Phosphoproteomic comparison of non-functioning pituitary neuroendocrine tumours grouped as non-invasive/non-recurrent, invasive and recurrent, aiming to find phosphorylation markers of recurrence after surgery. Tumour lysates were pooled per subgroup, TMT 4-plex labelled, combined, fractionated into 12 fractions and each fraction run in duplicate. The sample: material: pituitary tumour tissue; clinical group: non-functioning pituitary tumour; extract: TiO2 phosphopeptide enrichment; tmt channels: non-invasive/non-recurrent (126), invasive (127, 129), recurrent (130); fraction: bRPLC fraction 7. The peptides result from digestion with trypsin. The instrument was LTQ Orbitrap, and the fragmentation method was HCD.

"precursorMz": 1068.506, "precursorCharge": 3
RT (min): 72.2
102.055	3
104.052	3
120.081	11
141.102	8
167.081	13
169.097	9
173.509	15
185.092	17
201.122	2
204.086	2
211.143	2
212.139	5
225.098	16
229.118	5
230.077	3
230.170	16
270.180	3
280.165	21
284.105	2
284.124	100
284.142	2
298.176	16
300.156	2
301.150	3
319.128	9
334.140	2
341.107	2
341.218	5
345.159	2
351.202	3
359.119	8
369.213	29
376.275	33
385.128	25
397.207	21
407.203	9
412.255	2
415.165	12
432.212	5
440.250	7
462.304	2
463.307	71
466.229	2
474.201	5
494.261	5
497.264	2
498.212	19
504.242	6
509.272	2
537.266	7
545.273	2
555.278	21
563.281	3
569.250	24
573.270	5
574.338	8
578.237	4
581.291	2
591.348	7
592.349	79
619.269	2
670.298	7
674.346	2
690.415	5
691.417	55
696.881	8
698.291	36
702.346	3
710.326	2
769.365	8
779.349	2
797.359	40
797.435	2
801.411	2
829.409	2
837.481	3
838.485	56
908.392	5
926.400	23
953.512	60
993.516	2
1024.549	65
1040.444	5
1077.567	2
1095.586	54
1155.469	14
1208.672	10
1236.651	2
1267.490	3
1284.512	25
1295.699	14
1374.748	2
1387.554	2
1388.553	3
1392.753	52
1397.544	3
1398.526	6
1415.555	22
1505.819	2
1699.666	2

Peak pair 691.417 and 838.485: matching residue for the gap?
Subtraction gives 147.068, which matches the residue mass of phenylalanine (F) (147.068).

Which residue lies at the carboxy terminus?
K, lysine.

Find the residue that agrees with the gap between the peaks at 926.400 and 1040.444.
Observed difference: 114.044. Matching residue: asparagine (N). Residue mass: 114.043.

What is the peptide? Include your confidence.
1) SHC(cam)IAEVENDEMPADLPSLAADFVESK(tmt) - 0.99

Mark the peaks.
102.055 -> Imm-E, 104.052 -> Imm-M, 120.081 -> Imm-F, 141.102 -> internal PA-CO, 167.081 -> internal PS-H2O, 169.097 -> internal PA, 185.092 -> internal PS, 201.122 -> internal SL, 211.143 -> internal LP, 225.098 -> b2, 229.118 -> internal EV, 230.077 -> internal ND, 230.170 -> cleaved tag, 280.165 -> internal LPS-H2O, 284.124 -> internal PAD, 298.176 -> internal LPS, 300.156 -> internal AEV, 334.140 -> internal ADF, 341.107 -> internal END-H2O, 345.159 -> internal C(cam)IA, 359.119 -> internal END, 369.213 -> internal PSLA, 376.275 -> y1, 385.128 -> b3, 397.207 -> internal PADL, 415.165 -> internal MPAD, 440.250 -> internal PSLAA, 463.307 -> y2, 474.201 -> internal C(cam)IAE, 494.261 -> internal PADLP, 498.212 -> b4, 555.278 -> internal PSLAAD, 569.250 -> b5, 574.338 -> y3-H2O, 578.237 -> b10++, 581.291 -> internal PADLPS, 592.349 -> y3, 670.298 -> a6, 691.417 -> y4, 696.881 -> y11++, 698.291 -> b6, 769.365 -> a7, 779.349 -> b7-H2O, 797.359 -> b7, 838.485 -> y5, 908.392 -> b8-H2O, 926.400 -> b8, 953.512 -> y6, 1024.549 -> y7, 1040.444 -> b9, 1077.567 -> y8-H2O, 1095.586 -> y8, 1155.469 -> b10, 1208.672 -> y9, 1267.490 -> b11-NH3, 1284.512 -> b11, 1295.699 -> y10, 1374.748 -> y11-H2O, 1387.554 -> a12, 1388.553 -> a12 13C, 1392.753 -> y11, 1397.544 -> b12-H2O, 1398.526 -> b12-NH3, 1415.555 -> b12

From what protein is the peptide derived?
Albumin (ALB, P02768), residues 311 to 337.

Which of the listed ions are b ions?
b2, b3, b4, b5, b6, b7, b8, b9, b10, b11 and b12.

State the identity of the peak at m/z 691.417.
That peak, m/z 691.417, is y4: the last 4 residues (VESK), charge 1+.

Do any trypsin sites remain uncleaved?
None were missed.